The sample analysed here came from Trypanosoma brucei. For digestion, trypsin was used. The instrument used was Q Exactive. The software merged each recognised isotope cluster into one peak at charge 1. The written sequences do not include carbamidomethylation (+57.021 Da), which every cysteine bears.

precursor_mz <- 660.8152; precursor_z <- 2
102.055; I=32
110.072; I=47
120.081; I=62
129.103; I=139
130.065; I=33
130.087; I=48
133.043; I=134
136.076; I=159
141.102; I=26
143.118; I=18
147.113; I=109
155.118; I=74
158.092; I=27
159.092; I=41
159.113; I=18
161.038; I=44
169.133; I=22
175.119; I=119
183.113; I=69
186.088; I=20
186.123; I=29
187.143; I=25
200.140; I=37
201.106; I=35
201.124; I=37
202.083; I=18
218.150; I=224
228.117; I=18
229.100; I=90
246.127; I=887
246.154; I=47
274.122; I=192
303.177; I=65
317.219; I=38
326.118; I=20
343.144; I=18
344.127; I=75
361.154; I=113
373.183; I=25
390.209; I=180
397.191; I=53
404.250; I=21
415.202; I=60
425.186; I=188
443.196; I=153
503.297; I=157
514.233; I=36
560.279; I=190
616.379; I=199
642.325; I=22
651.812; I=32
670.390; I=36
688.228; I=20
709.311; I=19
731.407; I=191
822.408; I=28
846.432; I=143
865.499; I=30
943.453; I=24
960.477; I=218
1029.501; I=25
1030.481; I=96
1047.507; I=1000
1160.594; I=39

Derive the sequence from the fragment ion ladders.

The neutral mass of the precursor (m/z 660.8152, 2+) is 1319.616 Da.

The y ladder begins at 19.018 (water plus a proton) and is read from the C-terminus:
y1 175.119: +156.101 = R
y2 246.154: +71.035 = A
y3 303.177: +57.023 = G
y4 390.209: +87.032 = S
y5 503.297: +113.088 = L/I
y6 616.379: +113.082 = L/I
y7 731.407: +115.028 = D
y8 846.432: +115.025 = D
y9 960.477: +114.045 = N
y10 1047.507: +87.030 = S
y11 1160.594: +113.087 = L/I
From the final y ion to the full peptide (MH+): 160.03 = C(+57.02)

The b ladder begins at 1.007 (a proton) and is read from the N-terminus:
b2 274.122: +273.115 = perhaps C(+57.02) + L/I, or S + W (order unknown)
b3 361.154: +87.032 = S

The sequence assigned to this spectrum is CLSNDDLLSGAR, and its computed mass is 1319.614 Da. These steps cannot tell L from I.

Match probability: 99%
Interpreted peaks: a1+ 133.043; y1-NH3+ 158.092; y1+ 175.119; internal-LS-H2O 183.113; internal-LS 201.124; internal-SN 202.083; a2+ 246.127; y2+ 246.154; b2+ 274.122; y3+ 303.177; b3-H2O+ 343.144; b3+ 361.154; y4-NH3+ 373.183; y4+ 390.209; y8-NH3++ 415.202; y5+ 503.297; y6+ 616.379; precursor-H2O++ 651.812; b6-NH3+ 688.228; y7+ 731.407; y8+ 846.432; y9-NH3+ 943.453; y9+ 960.477; y10-H2O+ 1029.501; y10-NH3+ 1030.481; y10+ 1047.507; y11+ 1160.594